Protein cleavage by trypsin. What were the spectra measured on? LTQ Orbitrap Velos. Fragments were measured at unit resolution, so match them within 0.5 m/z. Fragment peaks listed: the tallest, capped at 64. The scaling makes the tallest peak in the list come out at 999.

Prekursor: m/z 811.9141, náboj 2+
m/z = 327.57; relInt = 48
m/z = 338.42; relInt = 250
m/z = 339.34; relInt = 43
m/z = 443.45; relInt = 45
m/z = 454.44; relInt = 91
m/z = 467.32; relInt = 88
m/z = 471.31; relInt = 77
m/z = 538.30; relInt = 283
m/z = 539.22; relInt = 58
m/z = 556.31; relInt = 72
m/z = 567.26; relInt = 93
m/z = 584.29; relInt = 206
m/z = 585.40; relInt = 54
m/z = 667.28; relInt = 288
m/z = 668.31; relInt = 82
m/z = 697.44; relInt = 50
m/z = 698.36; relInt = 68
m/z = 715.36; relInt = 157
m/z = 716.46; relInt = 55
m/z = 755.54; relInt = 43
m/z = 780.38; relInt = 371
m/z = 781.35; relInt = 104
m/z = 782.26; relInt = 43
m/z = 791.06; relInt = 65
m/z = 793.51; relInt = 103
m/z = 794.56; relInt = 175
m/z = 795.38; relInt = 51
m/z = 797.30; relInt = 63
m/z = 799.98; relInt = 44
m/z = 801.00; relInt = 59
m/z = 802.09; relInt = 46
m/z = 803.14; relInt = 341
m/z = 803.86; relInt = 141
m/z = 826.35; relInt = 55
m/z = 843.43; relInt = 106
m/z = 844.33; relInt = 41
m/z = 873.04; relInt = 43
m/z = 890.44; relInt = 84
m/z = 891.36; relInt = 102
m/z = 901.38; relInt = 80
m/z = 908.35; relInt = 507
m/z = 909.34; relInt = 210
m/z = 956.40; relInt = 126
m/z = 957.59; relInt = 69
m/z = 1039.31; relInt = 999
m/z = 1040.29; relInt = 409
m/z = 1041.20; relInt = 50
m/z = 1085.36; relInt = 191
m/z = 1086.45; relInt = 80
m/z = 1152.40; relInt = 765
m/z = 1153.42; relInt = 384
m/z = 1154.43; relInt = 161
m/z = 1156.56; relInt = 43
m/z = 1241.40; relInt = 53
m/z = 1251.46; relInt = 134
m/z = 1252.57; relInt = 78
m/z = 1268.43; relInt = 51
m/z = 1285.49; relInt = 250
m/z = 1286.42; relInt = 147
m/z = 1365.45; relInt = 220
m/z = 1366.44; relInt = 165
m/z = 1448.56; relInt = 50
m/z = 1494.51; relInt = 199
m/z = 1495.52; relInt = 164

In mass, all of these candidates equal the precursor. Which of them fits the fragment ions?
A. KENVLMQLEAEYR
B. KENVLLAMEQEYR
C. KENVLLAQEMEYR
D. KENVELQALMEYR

A, i.e. KENVLMQLEAEYR. Looking at matched b and y ions, we get 21 for A, 13 for B, 13 for C and 11 for D.

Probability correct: 0.99
Assignments: 467.32 [y3] | 471.31 [b4] | 538.30 [y4] | 539.22 [y4 isotope] | 556.31 [a5] | 567.26 [b5-NH3] | 584.29 [b5] | 585.40 [b5 isotope] | 667.28 [y5] | 668.31 [y5 isotope] | 697.44 [b6-H2O] | 698.36 [b6-NH3] | 715.36 [b6] | 716.46 [b6 isotope] | 780.38 [y6] | 781.35 [y6 isotope] | 803.14 [parent-H2O^2+] | 826.35 [b7-NH3] | 843.43 [b7] | 844.33 [b7 isotope] | 890.44 [y7-H2O] | 891.36 [y7-NH3] | 908.35 [y7] | 909.34 [y7 isotope] | 956.40 [b8] | 957.59 [b8 isotope] | 1039.31 [y8] | 1040.29 [y8 isotope] | 1085.36 [b9] | 1086.45 [b9 isotope] | 1152.40 [y9] | 1153.42 [y9 isotope] | 1156.56 [b10] | 1251.46 [y10] | 1252.57 [y10 isotope] | 1268.43 [b11-NH3] | 1285.49 [b11] | 1286.42 [b11 isotope] | 1365.45 [y11] | 1366.44 [y11 isotope] | 1448.56 [b12] | 1494.51 [y12] | 1495.52 [y12 isotope]